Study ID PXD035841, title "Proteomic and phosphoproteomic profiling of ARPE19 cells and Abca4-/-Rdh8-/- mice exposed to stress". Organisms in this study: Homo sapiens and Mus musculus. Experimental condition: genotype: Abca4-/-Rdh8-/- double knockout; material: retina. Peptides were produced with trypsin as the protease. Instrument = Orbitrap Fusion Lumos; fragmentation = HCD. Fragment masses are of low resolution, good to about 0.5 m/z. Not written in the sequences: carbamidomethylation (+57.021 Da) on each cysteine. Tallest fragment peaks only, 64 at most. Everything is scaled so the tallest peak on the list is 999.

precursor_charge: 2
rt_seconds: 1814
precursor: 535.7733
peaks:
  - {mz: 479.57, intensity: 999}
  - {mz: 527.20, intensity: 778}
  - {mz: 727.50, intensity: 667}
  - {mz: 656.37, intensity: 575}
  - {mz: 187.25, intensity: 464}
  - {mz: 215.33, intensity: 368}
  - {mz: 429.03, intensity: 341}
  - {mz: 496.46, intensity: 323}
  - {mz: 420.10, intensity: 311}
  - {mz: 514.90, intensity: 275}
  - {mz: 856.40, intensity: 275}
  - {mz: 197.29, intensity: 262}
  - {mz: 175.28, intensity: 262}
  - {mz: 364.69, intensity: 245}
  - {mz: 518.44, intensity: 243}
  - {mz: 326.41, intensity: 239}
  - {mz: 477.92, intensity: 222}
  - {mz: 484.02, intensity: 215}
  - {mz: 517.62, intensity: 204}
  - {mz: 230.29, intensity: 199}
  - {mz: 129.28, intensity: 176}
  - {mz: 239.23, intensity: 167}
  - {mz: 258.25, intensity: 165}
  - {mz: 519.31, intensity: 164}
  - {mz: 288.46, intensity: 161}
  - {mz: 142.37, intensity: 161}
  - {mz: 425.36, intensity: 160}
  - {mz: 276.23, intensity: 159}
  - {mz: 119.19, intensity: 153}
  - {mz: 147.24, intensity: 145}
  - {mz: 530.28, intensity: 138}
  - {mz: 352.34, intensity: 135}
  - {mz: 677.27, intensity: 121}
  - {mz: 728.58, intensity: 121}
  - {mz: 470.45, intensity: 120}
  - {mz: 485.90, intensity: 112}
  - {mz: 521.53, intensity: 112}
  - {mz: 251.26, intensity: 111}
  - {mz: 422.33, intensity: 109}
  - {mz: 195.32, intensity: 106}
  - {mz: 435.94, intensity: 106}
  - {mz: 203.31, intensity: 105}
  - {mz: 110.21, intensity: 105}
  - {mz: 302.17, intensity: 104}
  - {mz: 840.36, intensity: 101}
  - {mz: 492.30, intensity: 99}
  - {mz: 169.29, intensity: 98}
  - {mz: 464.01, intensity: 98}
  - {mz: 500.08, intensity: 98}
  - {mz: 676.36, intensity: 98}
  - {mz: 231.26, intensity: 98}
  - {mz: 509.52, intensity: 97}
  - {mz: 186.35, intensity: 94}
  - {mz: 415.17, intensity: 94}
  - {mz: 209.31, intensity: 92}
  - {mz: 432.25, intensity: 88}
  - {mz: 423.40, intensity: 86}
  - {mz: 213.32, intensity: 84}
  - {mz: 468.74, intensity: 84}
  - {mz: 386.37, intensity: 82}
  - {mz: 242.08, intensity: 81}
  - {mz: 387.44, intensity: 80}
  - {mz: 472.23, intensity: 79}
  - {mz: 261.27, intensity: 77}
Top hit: LTEACAHLR
Chance of being right: 99%
Runners-up: none in contention
Molecular formula: C44H75N15O14S
Bonds covered: 8 of 8
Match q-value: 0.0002
From protein: Chronophin (Pdxp, P60487)
Species: Mus musculus
Neutral mass: 1069.532 Da
Peak identities: 479.57: y8++; 527.20: parent-H2O++; 727.50: y6; 656.37: y5; 187.25: a2; 215.33: b2; 429.03: y7++; 496.46: y4; 856.40: y7; 197.29: b2-H2O; 175.28: y1; 326.41: b3-H2O; 288.46: y2; 425.36: y3; 728.58: y6 iso1; 110.21: H immonium; 415.17: b4